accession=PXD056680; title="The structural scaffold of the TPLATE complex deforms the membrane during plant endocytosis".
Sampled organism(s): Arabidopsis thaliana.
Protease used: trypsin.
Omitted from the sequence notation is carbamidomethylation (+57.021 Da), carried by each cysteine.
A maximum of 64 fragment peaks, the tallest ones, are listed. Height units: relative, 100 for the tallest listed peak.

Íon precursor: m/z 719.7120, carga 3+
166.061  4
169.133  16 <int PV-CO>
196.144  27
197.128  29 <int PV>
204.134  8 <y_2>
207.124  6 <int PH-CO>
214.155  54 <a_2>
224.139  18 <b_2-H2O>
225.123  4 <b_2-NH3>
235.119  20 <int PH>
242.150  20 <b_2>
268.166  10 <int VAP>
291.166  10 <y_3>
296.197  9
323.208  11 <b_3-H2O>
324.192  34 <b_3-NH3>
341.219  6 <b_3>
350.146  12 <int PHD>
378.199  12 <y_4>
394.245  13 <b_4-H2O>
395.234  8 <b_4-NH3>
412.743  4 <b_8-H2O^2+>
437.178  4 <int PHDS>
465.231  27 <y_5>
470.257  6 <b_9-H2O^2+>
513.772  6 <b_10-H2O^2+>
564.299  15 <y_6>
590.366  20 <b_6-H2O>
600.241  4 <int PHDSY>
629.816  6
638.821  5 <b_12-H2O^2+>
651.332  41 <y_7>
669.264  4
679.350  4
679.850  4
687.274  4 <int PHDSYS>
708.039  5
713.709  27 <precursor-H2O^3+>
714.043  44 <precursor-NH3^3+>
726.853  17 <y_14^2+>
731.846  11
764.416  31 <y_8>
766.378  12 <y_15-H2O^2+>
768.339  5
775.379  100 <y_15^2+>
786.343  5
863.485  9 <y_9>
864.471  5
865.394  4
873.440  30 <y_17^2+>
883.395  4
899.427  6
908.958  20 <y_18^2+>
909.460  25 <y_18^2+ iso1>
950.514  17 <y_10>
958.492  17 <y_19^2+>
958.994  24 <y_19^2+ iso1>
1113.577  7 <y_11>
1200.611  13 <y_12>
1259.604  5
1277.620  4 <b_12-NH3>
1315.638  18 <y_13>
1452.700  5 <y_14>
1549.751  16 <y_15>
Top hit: QIVAPVPHDSYSVLSVSSSGK
Est. probability: 99%
Modified residues: none
Formula: C95H153N25O32
Precursor error: +1.3 ppm
Intensity explained: 89%
Bond coverage: 17 of 20
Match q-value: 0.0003
Precursor neutral mass: 2156.114 Da